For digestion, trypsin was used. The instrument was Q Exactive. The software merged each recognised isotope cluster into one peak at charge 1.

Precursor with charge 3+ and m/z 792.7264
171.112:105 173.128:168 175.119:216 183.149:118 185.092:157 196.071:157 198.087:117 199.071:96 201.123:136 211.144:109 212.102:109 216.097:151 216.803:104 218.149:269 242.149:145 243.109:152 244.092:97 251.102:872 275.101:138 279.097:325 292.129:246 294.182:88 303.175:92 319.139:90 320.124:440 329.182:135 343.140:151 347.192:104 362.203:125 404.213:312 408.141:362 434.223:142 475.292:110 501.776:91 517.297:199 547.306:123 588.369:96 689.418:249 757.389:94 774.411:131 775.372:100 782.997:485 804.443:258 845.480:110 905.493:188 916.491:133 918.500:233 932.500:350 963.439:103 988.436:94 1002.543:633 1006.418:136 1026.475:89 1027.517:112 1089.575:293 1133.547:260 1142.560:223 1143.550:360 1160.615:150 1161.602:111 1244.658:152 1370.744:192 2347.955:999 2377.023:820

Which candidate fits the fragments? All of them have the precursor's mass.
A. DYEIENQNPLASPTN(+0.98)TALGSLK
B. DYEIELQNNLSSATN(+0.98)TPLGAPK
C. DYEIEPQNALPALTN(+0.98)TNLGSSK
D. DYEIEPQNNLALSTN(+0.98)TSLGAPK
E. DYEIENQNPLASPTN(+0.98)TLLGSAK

Best fit: E

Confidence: 99%
Identified fragments:
198.09: GSA-H2O internal
201.12: y2-NH3
216.10: GSA internal
218.15: y2
251.10: a2
279.10: b2
329.18: LGSA internal
362.20: y4
408.14: b3
475.29: y5
501.78: y10²⁺
588.37: y6
689.42: y7
804.44: y8
905.49: y9
1002.54: y10
1006.42: b8
1089.58: y11
1160.62: y12
1370.74: y14